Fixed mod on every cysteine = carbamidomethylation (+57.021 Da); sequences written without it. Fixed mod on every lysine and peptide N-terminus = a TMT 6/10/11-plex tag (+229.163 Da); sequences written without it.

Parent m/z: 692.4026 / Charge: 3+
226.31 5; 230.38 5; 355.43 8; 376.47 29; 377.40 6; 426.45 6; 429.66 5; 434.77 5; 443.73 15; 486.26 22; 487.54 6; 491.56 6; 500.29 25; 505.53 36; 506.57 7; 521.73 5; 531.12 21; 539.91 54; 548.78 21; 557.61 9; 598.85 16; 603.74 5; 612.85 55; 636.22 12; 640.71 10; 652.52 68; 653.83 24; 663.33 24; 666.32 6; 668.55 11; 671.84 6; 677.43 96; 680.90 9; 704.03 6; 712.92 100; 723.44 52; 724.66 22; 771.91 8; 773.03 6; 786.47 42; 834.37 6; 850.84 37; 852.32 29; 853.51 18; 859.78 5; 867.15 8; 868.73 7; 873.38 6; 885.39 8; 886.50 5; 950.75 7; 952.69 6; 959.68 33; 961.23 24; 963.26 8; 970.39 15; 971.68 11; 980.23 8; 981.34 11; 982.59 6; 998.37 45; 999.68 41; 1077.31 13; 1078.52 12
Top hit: IRELGSLPQEAFEK
Chance of being right: 99%
Lower-ranked matches: nothing close
Elemental formula: C88[13C]8H157N21[15N]2O27 | Monoisotopic mass: 2074.1828 Da | Mass error: +1.5 ppm | Intensity explained: 33% | Bonds covered: 9 of 13 | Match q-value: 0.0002 | Neutral mass: 2074.186 Da | Order not fixed by the main ion series: R2-S6
Annotation: {"y1": 376.47, "y2": 505.53, "y3": 652.52, "y4": 723.44, "y5": 852.32, "y13++": 867.15, "b6++": 443.73, "b7++": 500.29, "b8++": 548.78, "b9++": 612.85, "b13++": 850.84, "y1 iso1": 377.40, "y2 iso1": 506.57, "y5 iso1": 853.51}

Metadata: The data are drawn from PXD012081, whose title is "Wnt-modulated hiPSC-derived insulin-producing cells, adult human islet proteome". Source organism: Homo sapiens. Recorded for this sample: run type: fraction series; material: hiPSC-derived pancreatic endocrine cells and adult pancreatic islets (mixed in TMT pool); extract: basic pH reversed-phase peptide fraction. Digestion enzyme: trypsin. Spectra were acquired by CID fragmentation; the instrument was Orbitrap Fusion. Fragments were measured at unit resolution, so match them within 0.5 m/z.